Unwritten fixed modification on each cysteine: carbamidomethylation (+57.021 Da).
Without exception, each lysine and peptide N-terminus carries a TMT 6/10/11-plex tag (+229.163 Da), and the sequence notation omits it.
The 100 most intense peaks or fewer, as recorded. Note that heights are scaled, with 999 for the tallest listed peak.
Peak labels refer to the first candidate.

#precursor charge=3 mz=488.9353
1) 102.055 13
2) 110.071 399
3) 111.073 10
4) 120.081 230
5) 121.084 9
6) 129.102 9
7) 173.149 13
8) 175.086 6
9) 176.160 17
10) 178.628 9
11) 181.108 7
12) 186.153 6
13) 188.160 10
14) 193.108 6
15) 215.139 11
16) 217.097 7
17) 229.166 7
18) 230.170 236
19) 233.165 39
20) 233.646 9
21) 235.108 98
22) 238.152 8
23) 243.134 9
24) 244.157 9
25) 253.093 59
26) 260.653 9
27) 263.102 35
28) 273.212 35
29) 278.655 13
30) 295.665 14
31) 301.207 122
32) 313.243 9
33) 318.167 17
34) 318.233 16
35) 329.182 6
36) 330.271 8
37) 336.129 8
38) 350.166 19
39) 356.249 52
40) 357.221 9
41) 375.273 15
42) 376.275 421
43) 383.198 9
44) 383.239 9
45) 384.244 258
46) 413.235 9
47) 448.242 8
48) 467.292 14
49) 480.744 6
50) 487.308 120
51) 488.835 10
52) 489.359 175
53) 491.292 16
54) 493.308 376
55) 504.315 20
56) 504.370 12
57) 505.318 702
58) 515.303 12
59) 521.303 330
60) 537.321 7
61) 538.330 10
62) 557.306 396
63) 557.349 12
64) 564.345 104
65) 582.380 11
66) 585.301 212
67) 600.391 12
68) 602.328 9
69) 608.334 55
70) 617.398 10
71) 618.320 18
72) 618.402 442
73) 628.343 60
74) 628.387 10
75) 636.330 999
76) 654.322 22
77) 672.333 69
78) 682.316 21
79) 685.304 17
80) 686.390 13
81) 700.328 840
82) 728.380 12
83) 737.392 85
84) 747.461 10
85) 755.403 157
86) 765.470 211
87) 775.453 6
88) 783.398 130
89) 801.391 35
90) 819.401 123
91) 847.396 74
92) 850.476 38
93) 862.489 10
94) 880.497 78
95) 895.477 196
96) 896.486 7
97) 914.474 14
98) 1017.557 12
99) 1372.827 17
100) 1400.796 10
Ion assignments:
E immonium: 102.055
H immonium: 110.071
H immonium isotope: 111.073
F immonium: 120.081
F immonium isotope: 121.084
int LE-CO: 215.139
tag ion: 230.170
int DF-CO: 235.108
int LE: 243.134
y2-H2O 2+: 244.157
int HD: 253.093
int DF: 263.102
a1: 273.212
b1: 301.207
y1: 376.275
y4 2+: 383.239
b2-CH4SO: 384.244
b2: 448.242
b6 2+: 480.744
y2-H2O: 487.308
y2: 505.318
b3-CH4SO: 521.303
a3: 557.306
b3: 585.301
y3-H2O: 600.391
y3: 618.402
b4-CH4SO: 636.330
a4: 672.333
b4-H2O: 682.316
b4: 700.328
y4-H2O: 747.461
y4: 765.470
b5-CH4SO: 783.398
a5: 819.401
b5: 847.396
y5-H2O: 862.489
y5: 880.497
b6-CH4SO: 896.486
y6: 1017.557
Candidate sequences:
#1 AM(ox)HDFLEK, 0.99
Molecular formula: C60[13C]8H107N13[15N]2O18S; Calculated mass: 1463.7848 Da; Explained intensity: 78%; Species: Staphylococcus aureus; Order taken from the database: none

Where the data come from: Organism: Staphylococcus aureus. Experimental condition: tmt mix: ticagrelor doses and temperatures (2D thermal proteome profiling). Protease for the digest: trypsin. Data acquired on Q Exactive.